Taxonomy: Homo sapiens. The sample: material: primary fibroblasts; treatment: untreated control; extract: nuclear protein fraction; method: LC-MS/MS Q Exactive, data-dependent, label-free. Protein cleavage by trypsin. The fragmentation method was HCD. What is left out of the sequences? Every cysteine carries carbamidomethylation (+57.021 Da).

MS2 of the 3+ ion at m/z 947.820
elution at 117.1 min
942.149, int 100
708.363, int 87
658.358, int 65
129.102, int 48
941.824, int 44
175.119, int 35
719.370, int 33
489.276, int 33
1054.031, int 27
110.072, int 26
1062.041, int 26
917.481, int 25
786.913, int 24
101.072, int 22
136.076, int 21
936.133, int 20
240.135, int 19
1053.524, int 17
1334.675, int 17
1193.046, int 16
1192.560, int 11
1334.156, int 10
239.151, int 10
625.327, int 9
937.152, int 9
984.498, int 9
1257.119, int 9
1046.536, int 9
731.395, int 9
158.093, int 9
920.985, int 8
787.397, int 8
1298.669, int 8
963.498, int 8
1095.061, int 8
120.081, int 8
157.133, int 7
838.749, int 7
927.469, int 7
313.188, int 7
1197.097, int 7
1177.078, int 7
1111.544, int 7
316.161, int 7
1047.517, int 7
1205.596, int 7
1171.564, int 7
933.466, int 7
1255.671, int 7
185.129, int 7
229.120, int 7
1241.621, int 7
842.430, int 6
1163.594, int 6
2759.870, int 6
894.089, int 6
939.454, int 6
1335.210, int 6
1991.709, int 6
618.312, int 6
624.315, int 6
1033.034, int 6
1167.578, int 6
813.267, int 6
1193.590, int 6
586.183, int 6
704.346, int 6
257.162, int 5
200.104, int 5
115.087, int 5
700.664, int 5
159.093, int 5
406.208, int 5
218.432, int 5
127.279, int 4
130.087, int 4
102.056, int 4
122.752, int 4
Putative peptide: LAQKYDHQREQELREWIEGVTGR [99%]
Modifications: none
Elemental formula: C123H193N39O39
Theoretical neutral mass: 2840.4318 Da
Bonds covered: 13 of 22
From protein: Calponin-1 (CNN1, P51911)
Organism: Homo sapiens
Assigned peaks: 175.119 (y1) | 489.276 (y5) | 618.312 (y6) | 731.395 (y7) | 917.481 (y8) | 1046.536 (y9) | 658.358 (y11^2) | 786.913 (y13^2) | 1062.041 (y17^2) | 185.129 (b2) | 313.188 (b3) | 719.370 (b6) | 984.498 (b8) | 1177.078 (b18^2) | 1205.596 (b19^2) | 1334.156 (b22^2) | 158.093 (y1-NH3) | 316.161 (y3-NH3) | 1298.669 (y11-NH3) | 842.430 (y14-H2O^2) | 920.985 (y15-NH3^2) | 1053.524 (y17-NH3^2) | 1192.560 (y19-NH3^2) | 1047.517 (b16-NH3^2) | 1197.097 (b19-NH3^2) | 157.133 (a2) | 941.824 (parent-H2O^3) | 942.149 (parent-NH3^3) | 200.104 (internal AQ) | 257.162 (internal QK) | 101.072 (imm Q) | 102.056 (imm E) | 110.072 (imm H) | 136.076 (imm Y) | 159.093 (imm W) | 1054.031 (y17-NH3^2 isotope)